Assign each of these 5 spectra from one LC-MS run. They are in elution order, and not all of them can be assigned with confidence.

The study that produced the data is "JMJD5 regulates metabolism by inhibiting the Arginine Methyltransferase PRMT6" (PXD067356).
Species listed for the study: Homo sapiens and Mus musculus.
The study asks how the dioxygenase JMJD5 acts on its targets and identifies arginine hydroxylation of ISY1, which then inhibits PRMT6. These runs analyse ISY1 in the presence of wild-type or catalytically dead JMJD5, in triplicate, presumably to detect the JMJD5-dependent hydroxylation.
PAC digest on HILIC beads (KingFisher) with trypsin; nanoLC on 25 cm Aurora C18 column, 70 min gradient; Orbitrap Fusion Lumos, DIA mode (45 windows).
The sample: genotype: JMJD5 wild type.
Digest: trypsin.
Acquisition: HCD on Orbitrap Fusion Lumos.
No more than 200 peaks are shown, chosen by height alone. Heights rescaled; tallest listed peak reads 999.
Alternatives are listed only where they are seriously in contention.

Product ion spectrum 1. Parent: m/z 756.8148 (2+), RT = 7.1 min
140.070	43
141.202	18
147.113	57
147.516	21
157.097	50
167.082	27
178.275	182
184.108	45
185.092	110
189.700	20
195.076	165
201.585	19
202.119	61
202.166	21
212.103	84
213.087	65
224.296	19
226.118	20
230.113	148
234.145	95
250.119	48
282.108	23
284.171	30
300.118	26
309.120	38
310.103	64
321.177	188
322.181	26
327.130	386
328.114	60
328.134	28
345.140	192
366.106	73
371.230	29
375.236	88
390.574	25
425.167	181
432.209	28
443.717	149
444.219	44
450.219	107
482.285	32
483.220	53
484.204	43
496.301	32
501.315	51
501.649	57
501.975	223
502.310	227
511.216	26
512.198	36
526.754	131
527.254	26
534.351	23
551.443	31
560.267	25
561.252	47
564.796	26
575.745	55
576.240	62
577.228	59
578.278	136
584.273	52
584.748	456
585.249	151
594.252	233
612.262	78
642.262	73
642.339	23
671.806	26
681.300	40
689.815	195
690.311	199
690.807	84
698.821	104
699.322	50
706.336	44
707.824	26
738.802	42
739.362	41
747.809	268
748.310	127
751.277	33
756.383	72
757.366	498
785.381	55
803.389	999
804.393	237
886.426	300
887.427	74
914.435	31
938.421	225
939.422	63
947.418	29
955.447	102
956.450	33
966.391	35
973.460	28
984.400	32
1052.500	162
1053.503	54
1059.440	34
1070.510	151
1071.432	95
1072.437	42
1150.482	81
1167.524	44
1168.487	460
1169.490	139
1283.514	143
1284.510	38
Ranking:
* QTDPST[Phospho]PQQESSK, very strong
Precursor neutral mass: 1511.615 Da
Peak identities: 147.113 (y1); 157.097 (int. PS-CO); 167.082 (int. PS-H2O); 185.092 (int. PS); 202.119 (a2); 212.103 (b2-H2O); 213.087 (b2-NH3); 226.118 (int. PQ); 230.113 (b2); 234.145 (y2); 282.108 (int. DPS-H2O); 300.118 (int. DPS); 321.177 (y3); 322.181 (y3 isotope); 327.130 (b3-H2O); 328.114 (b3-NH3); 328.134 (b3-H2O isotope); 345.140 (b3); 366.106 (int. PST[Phospho]); 425.167 (b4-NH3); 432.209 (y4-H2O); 443.717 (y8-H3PO4^2); 444.219 (y8-H3PO4^2 isotope); 450.219 (y4); 483.220 (int. PQQE); 511.216 (b5-H2O); 512.198 (b5-NH3); 560.267 (y5-H2O); 561.252 (y5-NH3); 575.745 (y10-H2O^2); 576.240 (y10-NH3^2); 578.278 (y5); 584.748 (y10^2); 585.249 (y10^2 isotope); 612.262 (b6-H3PO4); 642.262 (y11^2); 706.336 (y6); 707.824 (parent-H3PO4^2); 747.809 (parent-H2O^2); 748.310 (parent-H2O^2 isotope); 785.381 (y7-H2O); 803.389 (y7); 804.393 (y7 isotope); 886.426 (y8-H3PO4); 887.427 (y8-H3PO4 isotope); 966.391 (y8-H2O); 973.460 (y9-H3PO4); 984.400 (y8); 1070.510 (y10-H3PO4); 1071.432 (y9); 1072.437 (y9 isotope); 1150.482 (y10-H2O); 1168.487 (y10); 1169.490 (y10 isotope); 1283.514 (y11); 1284.510 (y11 isotope)

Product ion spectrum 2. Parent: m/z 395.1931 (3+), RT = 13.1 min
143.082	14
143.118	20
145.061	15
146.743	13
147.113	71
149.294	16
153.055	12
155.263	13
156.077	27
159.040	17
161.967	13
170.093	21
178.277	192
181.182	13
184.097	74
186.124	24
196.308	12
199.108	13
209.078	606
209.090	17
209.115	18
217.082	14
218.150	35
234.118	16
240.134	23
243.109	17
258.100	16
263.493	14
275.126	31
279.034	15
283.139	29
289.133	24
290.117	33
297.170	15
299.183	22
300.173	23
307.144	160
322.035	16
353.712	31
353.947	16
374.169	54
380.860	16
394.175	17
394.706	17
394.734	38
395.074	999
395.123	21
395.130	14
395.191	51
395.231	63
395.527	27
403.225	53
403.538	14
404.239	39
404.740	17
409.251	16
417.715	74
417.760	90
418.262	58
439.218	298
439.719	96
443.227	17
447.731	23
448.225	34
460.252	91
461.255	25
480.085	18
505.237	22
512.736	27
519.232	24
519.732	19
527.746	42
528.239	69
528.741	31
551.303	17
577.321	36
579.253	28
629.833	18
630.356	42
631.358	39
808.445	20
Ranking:
* [Carbamyl]-VRSGRYDC[Carbamidomethyl]K, strong
From protein: Centlein (CNTLN, Q9NXG0); Taxon: Homo sapiens; Precursor neutral mass: 1182.557 Da
Peak identities: 143.082 (b1); 147.113 (y1); 289.133 (y2-H2O); 290.117 (y2-NH3); 299.183 (b2); 300.173 (b5^2); 307.144 (y2); 395.191 (parent^3); 395.527 (parent^3 isotope); 439.218 (b7^2); 439.719 (b7^2 isotope); 512.736 (y8-NH3^2); 519.232 (b8^2); 519.732 (b8^2 isotope)

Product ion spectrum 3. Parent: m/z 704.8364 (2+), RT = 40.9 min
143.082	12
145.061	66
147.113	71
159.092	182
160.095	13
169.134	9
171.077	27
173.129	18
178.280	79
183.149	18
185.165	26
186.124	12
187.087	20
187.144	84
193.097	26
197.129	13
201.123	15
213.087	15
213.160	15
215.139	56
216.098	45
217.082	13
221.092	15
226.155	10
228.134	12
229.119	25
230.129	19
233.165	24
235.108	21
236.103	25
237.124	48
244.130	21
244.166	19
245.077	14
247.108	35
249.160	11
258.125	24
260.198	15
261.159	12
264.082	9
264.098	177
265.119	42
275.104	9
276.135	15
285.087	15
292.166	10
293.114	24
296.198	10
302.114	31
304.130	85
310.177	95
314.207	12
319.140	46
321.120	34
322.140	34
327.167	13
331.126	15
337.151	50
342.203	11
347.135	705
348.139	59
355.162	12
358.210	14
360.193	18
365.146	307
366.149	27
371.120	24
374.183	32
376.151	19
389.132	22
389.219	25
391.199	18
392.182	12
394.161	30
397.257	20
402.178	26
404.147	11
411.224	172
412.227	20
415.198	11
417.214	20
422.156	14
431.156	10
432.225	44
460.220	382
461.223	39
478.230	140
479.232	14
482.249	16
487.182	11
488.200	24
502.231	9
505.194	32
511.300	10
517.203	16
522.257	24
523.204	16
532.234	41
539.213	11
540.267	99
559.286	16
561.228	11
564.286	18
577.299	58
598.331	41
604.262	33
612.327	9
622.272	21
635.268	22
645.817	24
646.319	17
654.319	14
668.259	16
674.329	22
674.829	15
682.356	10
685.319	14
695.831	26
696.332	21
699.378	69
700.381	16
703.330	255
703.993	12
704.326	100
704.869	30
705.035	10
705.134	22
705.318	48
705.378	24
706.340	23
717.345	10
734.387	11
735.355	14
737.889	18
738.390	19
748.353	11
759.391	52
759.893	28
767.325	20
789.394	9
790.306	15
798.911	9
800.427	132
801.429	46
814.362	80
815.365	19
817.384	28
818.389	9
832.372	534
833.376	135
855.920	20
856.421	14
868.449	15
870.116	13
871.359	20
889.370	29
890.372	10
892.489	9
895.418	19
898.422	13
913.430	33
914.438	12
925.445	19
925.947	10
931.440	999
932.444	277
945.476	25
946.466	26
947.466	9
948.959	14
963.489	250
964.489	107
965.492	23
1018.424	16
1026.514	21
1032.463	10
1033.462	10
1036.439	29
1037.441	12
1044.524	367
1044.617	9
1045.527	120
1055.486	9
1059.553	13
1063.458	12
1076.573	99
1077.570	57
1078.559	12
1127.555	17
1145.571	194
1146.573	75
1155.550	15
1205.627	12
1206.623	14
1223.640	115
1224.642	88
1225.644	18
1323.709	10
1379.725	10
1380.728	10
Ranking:
* [Carbamyl]-GYTLVEYETYK, strong
Precursor neutral mass: 1407.658 Da
Peak identities: 147.113 (y1); 185.165 (int. LV-CO); 187.144 (int. TL-CO); 197.129 (int. TL-H2O); 201.123 (int. VE-CO); 213.160 (int. LV); 215.139 (int. TL); 229.119 (int. VE); 236.103 (a2); 237.124 (int. YT-CO); 247.108 (int. YT-H2O); 264.098 (b2); 265.119 (int. YT); 275.104 (int. EY-H2O); 292.166 (y2-H2O); 293.114 (int. EY); 296.198 (int. TLV-H2O); 310.177 (y2); 314.207 (int. TLV); 337.151 (a3); 342.203 (int. LVE); 347.135 (b3-H2O); 348.139 (b3-H2O isotope); 365.146 (b3); 366.149 (b3 isotope); 376.151 (int. YET-H2O); 392.182 (int. VEY); 394.161 (int. YET); 404.147 (int. EYE-H2O); 411.224 (y3); 412.227 (y3 isotope); 422.156 (int. EYE); 460.220 (b4-H2O); 461.223 (b4-H2O isotope); 478.230 (b4); 479.232 (b4 isotope); 522.257 (y4-H2O); 523.204 (int. EYET); 540.267 (y4); 559.286 (b5-H2O); 564.286 (y9-H2O^2); 577.299 (b5); 645.817 (y10-H2O^2); 646.319 (y10-H2O^2 isotope); 685.319 (y5-H2O); 695.831 (parent-H2O^2); 696.332 (parent-H2O^2 isotope); 814.362 (y6-H2O); 815.365 (y6-H2O isotope); 832.372 (y6); 833.376 (y6 isotope); 913.430 (y7-H2O); 914.438 (y7-H2O isotope); 931.440 (y7); 932.444 (y7 isotope); 1026.514 (y8-H2O); 1044.524 (y8); 1045.527 (y8 isotope); 1127.555 (y9-H2O); 1145.571 (y9); 1146.573 (y9 isotope)

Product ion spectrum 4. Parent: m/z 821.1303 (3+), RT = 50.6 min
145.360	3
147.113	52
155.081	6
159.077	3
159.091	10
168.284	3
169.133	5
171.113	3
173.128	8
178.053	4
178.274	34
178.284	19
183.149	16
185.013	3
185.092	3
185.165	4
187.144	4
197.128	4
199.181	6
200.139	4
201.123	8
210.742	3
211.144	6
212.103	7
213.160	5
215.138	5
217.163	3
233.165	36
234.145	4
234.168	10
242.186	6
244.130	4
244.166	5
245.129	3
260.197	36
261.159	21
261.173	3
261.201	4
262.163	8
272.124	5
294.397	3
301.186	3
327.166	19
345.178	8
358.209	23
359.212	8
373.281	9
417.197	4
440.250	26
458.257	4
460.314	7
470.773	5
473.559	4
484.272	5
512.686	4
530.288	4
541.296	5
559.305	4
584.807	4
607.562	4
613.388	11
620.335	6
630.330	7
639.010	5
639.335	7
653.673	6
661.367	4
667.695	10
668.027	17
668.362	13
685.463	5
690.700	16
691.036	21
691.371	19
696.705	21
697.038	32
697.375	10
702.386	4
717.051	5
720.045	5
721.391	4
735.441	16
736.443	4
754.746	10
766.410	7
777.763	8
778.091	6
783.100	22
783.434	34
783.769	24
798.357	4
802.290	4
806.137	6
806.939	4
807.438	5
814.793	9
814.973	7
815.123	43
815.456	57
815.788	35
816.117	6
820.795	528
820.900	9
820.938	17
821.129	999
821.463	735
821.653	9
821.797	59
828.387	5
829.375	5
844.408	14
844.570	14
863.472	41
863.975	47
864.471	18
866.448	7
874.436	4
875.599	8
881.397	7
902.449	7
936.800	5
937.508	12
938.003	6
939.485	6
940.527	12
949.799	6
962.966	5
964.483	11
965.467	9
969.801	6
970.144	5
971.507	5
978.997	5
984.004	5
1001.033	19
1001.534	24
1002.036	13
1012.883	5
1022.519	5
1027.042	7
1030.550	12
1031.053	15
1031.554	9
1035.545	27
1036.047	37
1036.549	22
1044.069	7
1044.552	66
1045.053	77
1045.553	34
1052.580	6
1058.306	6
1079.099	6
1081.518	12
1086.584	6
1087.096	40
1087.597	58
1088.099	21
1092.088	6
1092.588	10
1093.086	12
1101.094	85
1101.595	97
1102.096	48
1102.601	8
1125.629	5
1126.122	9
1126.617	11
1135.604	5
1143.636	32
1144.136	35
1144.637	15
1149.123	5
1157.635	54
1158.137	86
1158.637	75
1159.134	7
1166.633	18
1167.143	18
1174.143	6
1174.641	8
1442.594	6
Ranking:
* LPFNAQRIISLSRNDFQSLLK via the M+1 peak, strong
Precursor neutral mass: 2460.369 Da (M+1 peak)
Peak identities: 147.113 (y1); 183.149 (a2); 187.144 (y3^2); 211.144 (b2); 242.186 (y2-H2O); 260.197 (y2); 261.201 (y2 isotope); 358.209 (b3); 359.212 (b3 isotope); 373.281 (y3); 460.314 (y4); 470.773 (b8^2); 735.441 (y6); 736.443 (y6 isotope); 783.100 (y20^3); 783.434 (y20^3 isotope); 783.769 (y20^3 2nd isotope); 814.793 (parent-H2O^3); 815.123 (parent-NH3^3); 815.456 (parent-NH3^3 isotope); 815.788 (parent-NH3^3 2nd isotope); 816.117 (parent-NH3^3 3rd isotope); 820.795 (parent^3); 821.129 (parent^3 isotope); 821.463 (parent^3 2nd isotope); 821.797 (parent^3 3rd isotope); 863.472 (b15^2); 863.975 (b15^2 isotope); 864.471 (b15^2 2nd isotope); 940.527 (b8); 1001.033 (b17^2); 1001.534 (b17^2 isotope); 1002.036 (b17^2 2nd isotope); 1035.545 (b18-H2O^2); 1036.047 (b18-NH3^2); 1036.549 (b18-NH3^2 isotope); 1044.552 (b18^2); 1045.053 (b18^2 isotope); 1045.553 (b18^2 2nd isotope); 1092.088 (b19-H2O^2); 1092.588 (b19-NH3^2); 1093.086 (b19-NH3^2 isotope); 1101.094 (b19^2); 1101.595 (b19^2 isotope); 1102.096 (b19^2 2nd isotope); 1102.601 (b19^2 3rd isotope); 1125.629 (y19^2); 1126.122 (y19^2 isotope); 1126.617 (y19^2 2nd isotope); 1149.123 (b20-NH3^2); 1157.635 (b20^2); 1158.137 (b20^2 isotope); 1158.637 (b20^2 2nd isotope); 1159.134 (b20^2 3rd isotope); 1174.143 (y20^2); 1174.641 (y20^2 isotope)

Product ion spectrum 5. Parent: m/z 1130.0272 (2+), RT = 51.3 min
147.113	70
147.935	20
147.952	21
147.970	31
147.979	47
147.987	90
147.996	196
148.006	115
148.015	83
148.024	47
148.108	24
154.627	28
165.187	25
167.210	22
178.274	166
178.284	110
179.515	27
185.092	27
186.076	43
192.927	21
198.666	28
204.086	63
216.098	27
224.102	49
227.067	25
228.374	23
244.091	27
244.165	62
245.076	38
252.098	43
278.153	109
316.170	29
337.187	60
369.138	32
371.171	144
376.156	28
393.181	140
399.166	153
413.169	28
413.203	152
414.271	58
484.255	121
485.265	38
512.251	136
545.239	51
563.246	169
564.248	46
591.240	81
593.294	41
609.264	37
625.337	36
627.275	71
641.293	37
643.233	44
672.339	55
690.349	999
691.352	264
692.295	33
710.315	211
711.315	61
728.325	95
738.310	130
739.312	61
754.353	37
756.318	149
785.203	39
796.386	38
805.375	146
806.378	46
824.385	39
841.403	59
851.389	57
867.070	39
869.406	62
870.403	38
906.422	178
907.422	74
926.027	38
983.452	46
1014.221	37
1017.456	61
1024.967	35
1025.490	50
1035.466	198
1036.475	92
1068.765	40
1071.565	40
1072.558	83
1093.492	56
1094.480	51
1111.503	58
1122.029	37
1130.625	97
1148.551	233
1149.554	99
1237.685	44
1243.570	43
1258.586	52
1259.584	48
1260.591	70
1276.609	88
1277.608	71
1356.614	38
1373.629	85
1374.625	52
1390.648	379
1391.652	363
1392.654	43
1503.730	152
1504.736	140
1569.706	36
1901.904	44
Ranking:
* EDLN[Ammonia-loss]GPFLNQLETDPSLDMK, moderate
Precursor neutral mass: 2258.040 Da
Peak identities: 147.113 (y1); 185.092 (int. PS); 227.067 (b2-H2O); 245.076 (b2); 252.098 (int. N[Ammonia-loss]GP); 278.153 (y2); 376.156 (y3-NH3); 393.181 (y3); 399.166 (int. N[Ammonia-loss]GPF); 413.203 (int. DPSL); 591.240 (b6-H2O); 593.294 (y5); 672.339 (y6-H2O); 690.349 (y6); 691.352 (y6 isotope); 728.325 (a7); 738.310 (b7-H2O); 739.312 (b7-H2O isotope); 756.318 (b7); 805.375 (y7); 806.378 (y7 isotope); 841.403 (a8); 851.389 (b8-H2O); 869.406 (b8); 870.403 (b8 isotope); 906.422 (y8); 907.422 (y8 isotope); 983.452 (b9); 1017.456 (y9-H2O); 1035.466 (y9); 1036.475 (y9 isotope); 1093.492 (b10-H2O); 1094.480 (b10-NH3); 1111.503 (b10); 1148.551 (y10); 1149.554 (y10 isotope); 1258.586 (y11-H2O); 1259.584 (y11-H2O isotope); 1260.591 (y11-H2O 2nd isotope); 1276.609 (y11); 1277.608 (y11 isotope); 1373.629 (y12-NH3); 1374.625 (y12-NH3 isotope); 1390.648 (y12); 1391.652 (y12 isotope); 1392.654 (y12 2nd isotope); 1503.730 (y13); 1504.736 (y13 isotope); 1569.706 (b14); 1901.904 (y17)